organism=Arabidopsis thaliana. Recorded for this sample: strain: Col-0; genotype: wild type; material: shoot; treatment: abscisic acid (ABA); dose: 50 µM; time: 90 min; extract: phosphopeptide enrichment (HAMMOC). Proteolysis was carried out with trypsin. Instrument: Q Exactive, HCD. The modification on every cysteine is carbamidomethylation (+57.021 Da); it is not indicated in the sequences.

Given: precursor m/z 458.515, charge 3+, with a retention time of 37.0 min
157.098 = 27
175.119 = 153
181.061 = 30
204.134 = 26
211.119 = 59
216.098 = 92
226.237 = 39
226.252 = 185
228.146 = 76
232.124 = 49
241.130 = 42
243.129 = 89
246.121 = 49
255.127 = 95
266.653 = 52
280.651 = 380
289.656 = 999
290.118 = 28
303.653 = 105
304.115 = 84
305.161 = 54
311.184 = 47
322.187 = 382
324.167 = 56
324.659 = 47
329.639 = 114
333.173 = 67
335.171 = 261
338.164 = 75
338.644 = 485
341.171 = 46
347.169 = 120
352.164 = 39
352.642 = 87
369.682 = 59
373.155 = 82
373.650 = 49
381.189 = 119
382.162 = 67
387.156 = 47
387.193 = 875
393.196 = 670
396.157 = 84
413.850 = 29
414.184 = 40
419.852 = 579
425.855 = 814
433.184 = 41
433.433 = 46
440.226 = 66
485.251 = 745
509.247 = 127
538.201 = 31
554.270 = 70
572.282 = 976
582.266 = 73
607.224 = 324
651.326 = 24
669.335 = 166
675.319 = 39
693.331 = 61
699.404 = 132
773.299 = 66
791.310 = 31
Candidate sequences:
1) ART(ph)ES(ph)PSYFR - 0.99
Chemical formula: C53H82N16O23P2
Matched intensity: 42%
Backbone bonds with an ion: 7 of 9
Neutral mass: 1372.523 Da
Explained peaks:
m/z 175.119: y1 +R
m/z 322.187: y2 +F
m/z 485.251: y3 +Y
m/z 243.129: y3^2
m/z 572.282: y4 +S
m/z 669.335: y5 +P
m/z 335.171: y5^2
m/z 228.146: b2 +AR
m/z 538.201: b4 +T(ph)E
m/z 305.161: y2-17
m/z 554.270: y4-18
m/z 651.326: y5-18
m/z 369.682: y6-98^2
m/z 211.119: b2-17
m/z 311.184: b3-98
m/z 440.226: b4-98
m/z 607.224: b5-98
m/z 304.115: b5-98^2
m/z 352.642: b6-98^2
m/z 791.310: b7-98
m/z 396.157: b7-98^2
m/z 425.855: p-98^3